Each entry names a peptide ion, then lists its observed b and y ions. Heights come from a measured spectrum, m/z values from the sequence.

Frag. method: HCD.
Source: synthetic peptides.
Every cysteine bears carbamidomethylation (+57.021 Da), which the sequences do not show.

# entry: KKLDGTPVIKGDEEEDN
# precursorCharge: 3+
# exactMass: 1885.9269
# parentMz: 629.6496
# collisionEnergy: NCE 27
| m/z | RA | annotation |
| :-: | :-: | :-: |
| 129.102 | 120 | b2++ |
| 133.061 | 650 | y1 |
| 248.088 | 420 | y2 |
| 257.197 | 40 | b2 |
| 322.192 | 30 | b6++ |
| 370.281 | 20 | b3 |
| 370.719 | 80 | b7++ |
| 377.130 | 40 | y3 |
| 420.253 | 110 | b8++ |
| 476.795 | 40 | b9++ |
| 485.308 | 60 | b4 |
| 540.842 | 30 | b10++ |
| 569.353 | 20 | b11++ |
| 622.786 | 40 | y11++ |
| 626.867 | 60 | b12++ |
| 643.377 | 240 | b6 |
| 691.388 | 140 | b13++ |
| 755.909 | 480 | b14++ |
| 807.264 | 20 | y7 |
| 820.430 | 680 | b15++ |
| 839.499 | 100 | b8 |
| 877.944 | 1000 | b16++ |
| 935.359 | 30 | y8 |
| 952.583 | 130 | b9 |
| 1048.443 | 40 | y9 |
| 1080.678 | 20 | b10 |

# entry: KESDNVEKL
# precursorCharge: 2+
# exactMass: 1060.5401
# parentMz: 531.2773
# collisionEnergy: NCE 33
| m/z | RA | annotation |
| :-: | :-: | :-: |
| 132.102 | 132 | y1 |
| 258.145 | 184 | b2 |
| 260.197 | 684 | y2 |
| 345.177 | 79 | b3 |
| 389.239 | 158 | y3 |
| 460.204 | 132 | b4 |
| 574.247 | 158 | b5 |
| 602.351 | 158 | y5 |
| 673.315 | 421 | b6 |
| 717.378 | 53 | y6 |
| 802.358 | 1000 | b7 |
| 804.410 | 526 | y7 |
| 930.453 | 158 | b8 |
| 933.452 | 553 | y8 |

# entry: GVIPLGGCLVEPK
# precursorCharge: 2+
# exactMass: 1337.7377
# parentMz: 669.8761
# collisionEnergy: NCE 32
| m/z | RA | annotation |
| :-: | :-: | :-: |
| 147.113 | 90 | y1 |
| 157.097 | 100 | b2 |
| 244.166 | 280 | y2 |
| 270.181 | 90 | b3 |
| 367.234 | 30 | b4 |
| 373.208 | 90 | y3 |
| 472.277 | 30 | y4 |
| 486.763 | 30 | y9++ |
| 535.289 | 1000 | y10++ |
| 585.361 | 20 | y5 |
| 591.831 | 80 | y11++ |
| 745.391 | 20 | y6 |
| 802.413 | 60 | y7 |
| 859.434 | 520 | y8 |
| 972.518 | 190 | y9 |
| 1069.571 | 610 | y10 |

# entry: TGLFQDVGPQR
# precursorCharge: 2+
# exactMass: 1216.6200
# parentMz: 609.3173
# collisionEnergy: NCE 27
| m/z | RA | annotation |
| :-: | :-: | :-: |
| 159.076 | 160 | b2 |
| 175.119 | 90 | y1 |
| 272.160 | 730 | b3 |
| 303.178 | 10 | y2 |
| 400.230 | 250 | y3 |
| 419.229 | 150 | b4 |
| 457.252 | 1000 | y4 |
| 473.741 | 310 | y8++ |
| 530.283 | 130 | y9++ |
| 547.287 | 80 | b5 |
| 556.320 | 440 | y5 |
| 558.793 | 30 | y10++ |
| 662.314 | 120 | b6 |
| 671.347 | 770 | y6 |
| 761.383 | 90 | b7 |
| 799.406 | 840 | y7 |
| 818.404 | 30 | b8 |
| 946.474 | 700 | y8 |
| 1043.516 | 10 | b10 |
| 1059.558 | 40 | y9 |
| 1116.580 | 20 | y10 |

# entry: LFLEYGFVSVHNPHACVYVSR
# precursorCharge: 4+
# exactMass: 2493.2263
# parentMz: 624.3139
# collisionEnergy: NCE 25
| m/z | RA | annotation |
| :-: | :-: | :-: |
| 261.160 | 240 | b2 |
| 374.244 | 20 | b3 |
| 509.249 | 50 | y13+++ |
| 544.769 | 30 | y9++ |
| 591.295 | 20 | y15+++ |
| 601.790 | 50 | y10++ |
| 610.302 | 140 | y16+++ |
| 664.656 | 360 | y17+++ |
| 670.320 | 70 | y11++ |
| 707.671 | 240 | y18+++ |
| 719.854 | 40 | y12++ |
| 745.365 | 1000 | y19+++ |
| 763.370 | 210 | y13++ |
| 794.388 | 180 | y20+++ |
| 812.904 | 140 | y14++ |
| 854.419 | 20 | y7 |
| 886.438 | 50 | y15++ |
| 914.949 | 130 | y16++ |
| 996.481 | 170 | y17++ |
| 1061.002 | 60 | y18++ |
| 1088.531 | 20 | y9 |

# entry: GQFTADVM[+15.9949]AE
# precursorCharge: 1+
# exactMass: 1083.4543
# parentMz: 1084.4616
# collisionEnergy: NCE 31
| m/z | RA | annotation |
| :-: | :-: | :-: |
| 186.087 | 820 | b2 |
| 333.156 | 520 | b3 |
| 366.133 | 1000 | y3 |
| 434.203 | 290 | b4 |
| 465.201 | 280 | y4 |
| 505.241 | 270 | b5 |
| 620.267 | 480 | b6 |
| 719.336 | 490 | b7 |
| 752.313 | 190 | y7 |
| 866.371 | 150 | b8 |

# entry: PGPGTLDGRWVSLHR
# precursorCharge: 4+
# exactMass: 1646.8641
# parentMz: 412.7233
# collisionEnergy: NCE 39
| m/z | RA | annotation |
| :-: | :-: | :-: |
| 155.081 | 510 | b2 |
| 156.593 | 60 | y2++ |
| 175.119 | 1000 | y1 |
| 213.135 | 20 | y3++ |
| 256.651 | 20 | y4++ |
| 309.156 | 150 | b4 |
| 312.178 | 370 | y2 |
| 399.224 | 30 | y6++ |
| 410.203 | 70 | b5 |
| 425.262 | 160 | y3 |
| 426.222 | 40 | b9++ |
| 477.275 | 40 | y7++ |
| 505.786 | 790 | y8++ |
| 512.294 | 450 | y4 |
| 563.299 | 350 | y9++ |
| 611.362 | 170 | y5 |
| 619.841 | 140 | y10++ |
| 670.365 | 70 | y11++ |
| 698.876 | 350 | y12++ |
| 797.442 | 190 | y6 |

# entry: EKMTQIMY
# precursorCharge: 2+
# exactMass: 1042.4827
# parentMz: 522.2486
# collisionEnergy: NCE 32
| m/z | RA | annotation |
| :-: | :-: | :-: |
| 182.081 | 1000 | y1 |
| 258.145 | 80 | b2 |
| 309.649 | 30 | b5++ |
| 313.122 | 390 | y2 |
| 389.185 | 140 | b3 |
| 426.206 | 20 | y3 |
| 490.233 | 50 | b4 |
| 618.292 | 330 | b5 |
| 731.376 | 360 | b6 |
| 862.416 | 80 | b7 |

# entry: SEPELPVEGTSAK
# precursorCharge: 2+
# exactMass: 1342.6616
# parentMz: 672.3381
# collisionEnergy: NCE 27
| m/z | RA | annotation |
| :-: | :-: | :-: |
| 217.082 | 70 | b2 |
| 394.711 | 20 | y8++ |
| 443.177 | 20 | b4 |
| 451.253 | 40 | y9++ |
| 463.251 | 20 | y5 |
| 556.261 | 40 | b5 |
| 564.301 | 1000 | y11++ |
| 592.294 | 20 | y6 |
| 691.362 | 10 | y7 |
| 788.415 | 450 | y8 |
| 901.499 | 130 | y9 |
| 1030.542 | 40 | y10 |
| 1127.594 | 170 | y11 |

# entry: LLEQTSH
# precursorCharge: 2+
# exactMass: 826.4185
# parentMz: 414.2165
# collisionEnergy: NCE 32
| m/z | RA | annotation |
| :-: | :-: | :-: |
| 156.077 | 1000 | y1 |
| 227.175 | 260 | b2 |
| 243.109 | 610 | y2 |
| 344.156 | 490 | y3 |
| 357.674 | 10 | y6++ |
| 472.215 | 160 | y4 |
| 601.258 | 680 | y5 |
| 714.342 | 350 | y6 |

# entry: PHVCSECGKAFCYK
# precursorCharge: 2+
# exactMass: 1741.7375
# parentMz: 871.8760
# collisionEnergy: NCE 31
| m/z | RA | annotation |
| :-: | :-: | :-: |
| 147.113 | 20 | y1 |
| 235.119 | 1000 | b2 |
| 310.176 | 90 | y2 |
| 334.187 | 190 | b3 |
| 470.207 | 130 | y3 |
| 494.218 | 50 | b4 |
| 581.250 | 30 | b5 |
| 617.275 | 100 | y4 |
| 688.312 | 120 | y5 |
| 710.293 | 50 | b6 |
| 717.292 | 40 | b12++ |
| 754.820 | 120 | y12++ |
| 798.823 | 70 | b13++ |
| 816.407 | 30 | y6 |
| 823.350 | 380 | y13++ |
| 870.323 | 60 | b7 |
| 873.429 | 50 | y7 |
| 927.345 | 30 | b8 |
| 1033.459 | 90 | y8 |
| 1055.440 | 60 | b9 |
| 1126.477 | 40 | b10 |
| 1162.502 | 50 | y9 |
| 1249.534 | 140 | y10 |
| 1273.545 | 60 | b11 |
| 1409.565 | 370 | y11 |
| 1508.633 | 330 | y12 |

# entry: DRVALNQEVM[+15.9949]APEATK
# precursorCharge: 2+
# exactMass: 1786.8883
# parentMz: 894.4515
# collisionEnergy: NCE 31
| m/z | RA | annotation |
| :-: | :-: | :-: |
| 147.113 | 231 | y1 |
| 248.160 | 385 | y2 |
| 319.198 | 615 | y3 |
| 545.293 | 1000 | y5 |
| 555.325 | 154 | b5 |
| 616.330 | 308 | y6 |
| 669.368 | 77 | b6 |
| 836.938 | 308 | y15++ |
| 926.469 | 385 | b8 |
| 1025.537 | 385 | b9 |
| 1172.573 | 308 | b10 |
| 1243.610 | 539 | b11 |
| 1469.705 | 154 | b13 |

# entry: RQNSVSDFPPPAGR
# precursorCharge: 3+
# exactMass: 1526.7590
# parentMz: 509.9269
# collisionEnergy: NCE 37
| m/z | RA | annotation |
| :-: | :-: | :-: |
| 175.119 | 110 | y1 |
| 200.619 | 40 | y4++ |
| 232.140 | 20 | y2 |
| 243.625 | 40 | b4++ |
| 249.145 | 250 | y5++ |
| 285.167 | 20 | b2 |
| 297.672 | 230 | y6++ |
| 303.178 | 20 | y3 |
| 336.675 | 20 | b6++ |
| 399.210 | 50 | b3 |
| 400.230 | 330 | y4 |
| 486.242 | 170 | b4 |
| 497.283 | 710 | y5 |
| 585.310 | 80 | b5 |
| 594.336 | 560 | y6 |
| 672.342 | 40 | b6 |
| 741.404 | 50 | y7 |
| 787.369 | 1000 | b7 |
| 856.431 | 20 | y8 |
| 934.438 | 160 | b8 |
| 943.463 | 30 | y9 |